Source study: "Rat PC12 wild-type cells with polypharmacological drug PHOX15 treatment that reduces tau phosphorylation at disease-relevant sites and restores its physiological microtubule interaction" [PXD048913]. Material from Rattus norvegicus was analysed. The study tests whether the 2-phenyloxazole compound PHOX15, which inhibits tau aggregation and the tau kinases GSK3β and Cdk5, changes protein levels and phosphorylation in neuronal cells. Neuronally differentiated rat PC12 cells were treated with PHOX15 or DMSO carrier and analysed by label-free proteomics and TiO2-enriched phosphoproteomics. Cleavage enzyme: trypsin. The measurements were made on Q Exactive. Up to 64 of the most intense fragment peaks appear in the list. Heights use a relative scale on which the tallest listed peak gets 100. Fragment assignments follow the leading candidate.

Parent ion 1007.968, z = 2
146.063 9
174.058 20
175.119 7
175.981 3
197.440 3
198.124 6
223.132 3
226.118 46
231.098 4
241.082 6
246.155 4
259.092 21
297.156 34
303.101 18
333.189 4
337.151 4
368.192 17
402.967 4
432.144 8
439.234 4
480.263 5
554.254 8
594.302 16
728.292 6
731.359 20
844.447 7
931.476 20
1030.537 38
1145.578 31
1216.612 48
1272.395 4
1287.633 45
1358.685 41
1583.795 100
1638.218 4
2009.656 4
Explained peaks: 1583.795 y15, 1216.612 y11, 226.118 internal PQ, 1287.633 y12, 1358.685 y13, 1030.537 y9, 297.156 internal PQA, 1145.578 y10, 259.092 internal EE, 731.359 y6, 931.476 y8, 174.058 b1, 303.101 b2, 368.192 internal PQAA, 594.302 y5, 146.063 a1, 432.144 b3, 554.254 internal PQAAAD, 844.447 y7, 175.119 y1, 728.292 b6, 198.124 internal PQ-CO, 241.082 internal EE-H2O, 480.263 y4, 333.189 y3, 246.155 y2, 439.234 internal PQAAA, 231.098 internal EE-CO
Ranked matches:
  [Acetyl]-MEEPQAAADVSLHNFSAR | 99%
Molecular formula: C85H131N25O30S; Calculated monoisotopic mass: 2013.9214 Da; Matched intensity: 95%; Order not fixed by the main ion series: P4-Q5